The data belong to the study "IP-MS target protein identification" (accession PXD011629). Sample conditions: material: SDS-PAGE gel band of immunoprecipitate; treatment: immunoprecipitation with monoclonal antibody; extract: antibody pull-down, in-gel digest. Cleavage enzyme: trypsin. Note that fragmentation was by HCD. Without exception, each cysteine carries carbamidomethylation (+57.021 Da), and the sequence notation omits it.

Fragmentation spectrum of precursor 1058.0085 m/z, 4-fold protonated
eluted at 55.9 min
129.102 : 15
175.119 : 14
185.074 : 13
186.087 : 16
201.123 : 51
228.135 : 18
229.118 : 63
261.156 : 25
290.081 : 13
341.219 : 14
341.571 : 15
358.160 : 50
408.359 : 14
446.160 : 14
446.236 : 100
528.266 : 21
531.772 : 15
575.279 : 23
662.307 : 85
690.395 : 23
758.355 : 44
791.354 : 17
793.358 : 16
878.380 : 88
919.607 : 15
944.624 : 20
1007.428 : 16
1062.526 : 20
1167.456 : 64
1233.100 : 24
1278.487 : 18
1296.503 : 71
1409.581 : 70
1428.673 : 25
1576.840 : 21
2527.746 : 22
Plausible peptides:
- DLEVALTHKDDNINALTNCITQLNLLECESESEGQNK 0.90
Mods: only the fixed ones | Calculated mass: 4227.9900 Da | Mass error: +3.5 ppm | Share of listed intensity explained: 73% | Observed mass: 4228.005 Da
Identified fragments: 129.102 is y1-H2O | 186.087 is internal NA | 201.123 is a2 | 228.135 is internal NI | 229.118 is b2 | 261.156 is y2 | 290.081 is internal EC | 341.219 is internal LNL | 358.160 is b3 | 446.236 is y4 | 528.266 is b5 | 575.279 is y5 | 662.307 is y6 | 791.354 is y7 | 878.380 is y8 | 1007.428 is y9 | 1167.456 is y10 | 1278.487 is y11-H2O | 1296.503 is y11 | 1409.581 is y12